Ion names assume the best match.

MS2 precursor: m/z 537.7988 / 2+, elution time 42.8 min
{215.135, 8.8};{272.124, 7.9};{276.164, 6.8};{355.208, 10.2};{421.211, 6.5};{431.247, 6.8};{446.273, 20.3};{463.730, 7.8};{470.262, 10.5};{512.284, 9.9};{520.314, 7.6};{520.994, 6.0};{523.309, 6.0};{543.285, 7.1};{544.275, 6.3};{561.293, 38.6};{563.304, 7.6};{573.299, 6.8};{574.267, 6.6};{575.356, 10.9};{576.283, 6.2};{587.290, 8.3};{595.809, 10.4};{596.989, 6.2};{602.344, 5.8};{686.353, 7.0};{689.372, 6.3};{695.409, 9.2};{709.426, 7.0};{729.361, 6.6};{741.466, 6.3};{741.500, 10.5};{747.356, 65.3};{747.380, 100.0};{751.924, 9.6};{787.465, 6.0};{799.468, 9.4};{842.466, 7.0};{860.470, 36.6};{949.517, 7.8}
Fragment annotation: y4 = 446.27; y5-H2O = 543.29; y5-NH3 = 544.28; y5 = 561.29; y6-H2O = 729.36; y6 = 747.38; y7-H2O = 842.47; y7 = 860.47
Assignment: TLIWDAISR
How sure: near certain, 99%
Mods: none | Elemental formula: C49H79N13O14 | Calculated monoisotopic mass: 1073.5869 Da | Precursor mass error: -3.6 ppm | Intensity explained: 42% | Bonds covered: 4 of 8 | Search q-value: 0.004 | Source protein: Secreted polysaccharide polymerase hfsI (hfsI, A0A0H3C622) | Location: 302-310 | Neutral mass: 1073.583 Da | Stretches of unproven order: T1-L2, A6-R9

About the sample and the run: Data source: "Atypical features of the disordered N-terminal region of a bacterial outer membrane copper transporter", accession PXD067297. organism=Caulobacter vibrioides NA1000. Recorded for this sample: strain: NA1000; medium: PYE. Digestion enzyme: trypsin. Measured on timsTOF Pro.